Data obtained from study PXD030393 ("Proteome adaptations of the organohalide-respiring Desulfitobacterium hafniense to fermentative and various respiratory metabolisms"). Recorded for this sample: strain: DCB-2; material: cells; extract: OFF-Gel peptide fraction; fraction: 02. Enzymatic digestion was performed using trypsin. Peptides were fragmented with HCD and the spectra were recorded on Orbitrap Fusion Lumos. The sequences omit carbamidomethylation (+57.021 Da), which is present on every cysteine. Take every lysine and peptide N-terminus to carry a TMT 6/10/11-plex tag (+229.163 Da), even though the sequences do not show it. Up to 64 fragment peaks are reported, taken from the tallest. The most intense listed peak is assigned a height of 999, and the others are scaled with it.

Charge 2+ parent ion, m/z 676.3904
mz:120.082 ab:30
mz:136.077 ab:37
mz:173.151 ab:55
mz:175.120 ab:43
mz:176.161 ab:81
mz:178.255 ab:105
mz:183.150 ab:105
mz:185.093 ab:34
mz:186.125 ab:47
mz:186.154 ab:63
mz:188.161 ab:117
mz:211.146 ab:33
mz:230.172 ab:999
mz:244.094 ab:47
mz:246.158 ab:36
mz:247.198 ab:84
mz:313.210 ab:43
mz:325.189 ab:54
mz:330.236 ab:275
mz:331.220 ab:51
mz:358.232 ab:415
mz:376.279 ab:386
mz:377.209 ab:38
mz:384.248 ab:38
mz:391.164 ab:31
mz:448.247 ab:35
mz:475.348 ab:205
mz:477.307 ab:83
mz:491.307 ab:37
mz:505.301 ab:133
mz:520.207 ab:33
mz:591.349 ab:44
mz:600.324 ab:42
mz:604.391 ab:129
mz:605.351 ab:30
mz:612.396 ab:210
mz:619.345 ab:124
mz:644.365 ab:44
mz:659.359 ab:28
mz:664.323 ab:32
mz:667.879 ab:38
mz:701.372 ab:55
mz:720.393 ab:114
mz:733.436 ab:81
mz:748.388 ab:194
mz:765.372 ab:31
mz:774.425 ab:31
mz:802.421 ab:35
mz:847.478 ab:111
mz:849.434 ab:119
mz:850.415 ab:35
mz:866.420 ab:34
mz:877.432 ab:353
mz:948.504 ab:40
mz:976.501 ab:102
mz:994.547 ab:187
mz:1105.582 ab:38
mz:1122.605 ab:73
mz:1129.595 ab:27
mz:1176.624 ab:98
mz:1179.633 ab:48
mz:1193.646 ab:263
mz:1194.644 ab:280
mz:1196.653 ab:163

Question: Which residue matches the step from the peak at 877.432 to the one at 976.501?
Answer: Observed difference: 99.069. Matching residue: valine (V). Residue mass: 99.068.

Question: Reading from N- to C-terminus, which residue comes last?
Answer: K = lysine.

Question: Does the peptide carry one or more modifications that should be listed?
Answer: None.

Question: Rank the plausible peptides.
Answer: QFNEEVK [very strong]

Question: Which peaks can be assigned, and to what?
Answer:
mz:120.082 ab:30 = imm. F
mz:136.077 ab:37 = unknown
mz:173.151 ab:55 = unknown
mz:175.120 ab:43 = unknown
mz:176.161 ab:81 = unknown
mz:178.255 ab:105 = unknown
mz:183.150 ab:105 = unknown
mz:185.093 ab:34 = unknown
mz:186.125 ab:47 = unknown
mz:186.154 ab:63 = unknown
mz:188.161 ab:117 = unknown
mz:211.146 ab:33 = unknown
mz:230.172 ab:999 = tag ion
mz:244.094 ab:47 = internal-NE
mz:246.158 ab:36 = unknown
mz:247.198 ab:84 = unknown
mz:313.210 ab:43 = unknown
mz:325.189 ab:54 = unknown
mz:330.236 ab:275 = a1
mz:331.220 ab:51 = unknown
mz:358.232 ab:415 = b1
mz:376.279 ab:386 = y1
mz:377.209 ab:38 = unknown
mz:384.248 ab:38 = unknown
mz:391.164 ab:31 = internal-FNE
mz:448.247 ab:35 = unknown
mz:475.348 ab:205 = y2
mz:477.307 ab:83 = a2
mz:491.307 ab:37 = unknown
mz:505.301 ab:133 = b2
mz:520.207 ab:33 = internal-FNEE
mz:591.349 ab:44 = a3
mz:600.324 ab:42 = unknown
mz:604.391 ab:129 = y3
mz:605.351 ab:30 = unknown
mz:612.396 ab:210 = unknown
mz:619.345 ab:124 = b3
mz:644.365 ab:44 = unknown
mz:659.359 ab:28 = unknown
mz:664.323 ab:32 = unknown
mz:667.879 ab:38 = precursor-NH3^2
mz:701.372 ab:55 = unknown
mz:720.393 ab:114 = a4
mz:733.436 ab:81 = y4
mz:748.388 ab:194 = b4
mz:765.372 ab:31 = unknown
mz:774.425 ab:31 = unknown
mz:802.421 ab:35 = unknown
mz:847.478 ab:111 = y5
mz:849.434 ab:119 = a5
mz:850.415 ab:35 = unknown
mz:866.420 ab:34 = unknown
mz:877.432 ab:353 = b5
mz:948.504 ab:40 = a6
mz:976.501 ab:102 = b6
mz:994.547 ab:187 = y6
mz:1105.582 ab:38 = unknown
mz:1122.605 ab:73 = unknown
mz:1129.595 ab:27 = unknown
mz:1176.624 ab:98 = unknown
mz:1179.633 ab:48 = unknown
mz:1193.646 ab:263 = unknown
mz:1194.644 ab:280 = unknown
mz:1196.653 ab:163 = unknown

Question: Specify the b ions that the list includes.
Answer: b1, b2, b3, b4, b5 and b6.

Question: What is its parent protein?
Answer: Uncharacterized protein (Dhaf_1484, B8FP11), residues 94 to 100.

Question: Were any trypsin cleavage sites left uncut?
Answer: No, none.